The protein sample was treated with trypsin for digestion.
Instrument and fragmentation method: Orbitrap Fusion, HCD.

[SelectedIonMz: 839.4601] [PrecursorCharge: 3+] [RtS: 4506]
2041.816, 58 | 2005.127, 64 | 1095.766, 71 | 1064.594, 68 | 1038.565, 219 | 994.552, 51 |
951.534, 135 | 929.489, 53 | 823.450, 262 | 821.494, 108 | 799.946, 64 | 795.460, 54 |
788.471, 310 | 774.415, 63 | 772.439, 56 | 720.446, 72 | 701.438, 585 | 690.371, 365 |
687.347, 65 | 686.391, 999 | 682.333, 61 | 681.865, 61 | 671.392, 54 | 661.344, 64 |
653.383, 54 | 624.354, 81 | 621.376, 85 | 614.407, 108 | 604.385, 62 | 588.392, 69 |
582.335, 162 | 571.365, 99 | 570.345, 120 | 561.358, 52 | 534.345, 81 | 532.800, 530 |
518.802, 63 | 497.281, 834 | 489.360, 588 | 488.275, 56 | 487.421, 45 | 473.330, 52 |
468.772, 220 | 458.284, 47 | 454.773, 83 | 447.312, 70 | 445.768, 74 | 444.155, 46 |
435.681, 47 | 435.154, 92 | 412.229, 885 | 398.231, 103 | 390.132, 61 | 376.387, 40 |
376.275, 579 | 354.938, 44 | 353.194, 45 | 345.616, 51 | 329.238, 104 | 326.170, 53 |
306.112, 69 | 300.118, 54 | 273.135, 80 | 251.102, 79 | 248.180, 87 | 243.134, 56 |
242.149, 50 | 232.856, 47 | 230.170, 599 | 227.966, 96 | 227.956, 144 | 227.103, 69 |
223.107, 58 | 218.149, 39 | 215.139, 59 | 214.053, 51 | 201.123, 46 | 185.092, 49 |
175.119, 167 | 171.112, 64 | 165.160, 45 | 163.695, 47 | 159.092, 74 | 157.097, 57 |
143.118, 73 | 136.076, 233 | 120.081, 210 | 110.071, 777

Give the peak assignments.
686.391: b4, 412.229: b5^2, 497.281: b7^2, 110.071: immonium H, 230.170: whole tag, 489.360: y2, 701.438: y4, 376.275: y1, 532.800: b8^2, 690.371: b11^2, 788.471: y5, 823.450: b5, 136.076: immonium Y, 468.772: b6^2, 1038.565: y7, 582.335: b9^2, 951.534: y6, 329.238: b1, 571.365: b3, 251.102: int(SY), 143.118: int(LG-CO), 1064.594: b8, 171.112: int(LG), 774.415: b13-H2O^2, 604.385: y3, 215.139: int(EL-CO), 223.107: int(SY-CO), 157.097: int(SP-CO), 488.275: b7-H2O^2, 243.134: int(EL), 300.118: int(SPD), 795.460: a5, 326.170: int(PDL), 242.149: int(LGA), 185.092: int(SP), 458.284: b2, 201.123: int(VT)

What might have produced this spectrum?
[TMT6plex]-VELDHLGAVTDVSYSPDLK[TMT6plex] 99%

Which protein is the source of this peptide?
Actin-interacting protein 1 (flr, Q9VU68), residues 484 to 502 (shared; other genes: 1).

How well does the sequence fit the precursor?
Calculation gives m/z 839.4598, hence an error of +0.4 ppm.

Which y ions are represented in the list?
y1, y2, y3, y4, y5, y6 and y7.